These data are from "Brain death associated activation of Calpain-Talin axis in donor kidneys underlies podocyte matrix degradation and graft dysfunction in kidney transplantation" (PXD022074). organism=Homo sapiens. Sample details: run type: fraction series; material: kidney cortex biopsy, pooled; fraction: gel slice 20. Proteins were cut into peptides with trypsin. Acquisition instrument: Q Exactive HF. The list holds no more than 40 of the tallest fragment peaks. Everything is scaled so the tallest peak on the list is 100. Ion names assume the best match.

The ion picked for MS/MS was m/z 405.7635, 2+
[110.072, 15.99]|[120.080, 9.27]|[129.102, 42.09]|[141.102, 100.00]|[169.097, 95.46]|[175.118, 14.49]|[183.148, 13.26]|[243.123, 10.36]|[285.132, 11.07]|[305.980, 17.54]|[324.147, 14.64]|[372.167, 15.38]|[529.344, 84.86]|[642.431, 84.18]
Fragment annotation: 141.102 a_2; 169.097 b_2; 529.344 y_4; 642.431 y_5; 175.118 y_1
Peptide candidates: {"APLQLLR": "95%"}
Mods: none
Molecular formula: C37H67N11O9
Mass error: +0.2 ppm
Share of listed intensity explained: 72%
Protein: Coiled-coil domain-containing protein 188 (CCDC188, H7C350)
Taxon: Homo sapiens
Neutral mass: 809.512 Da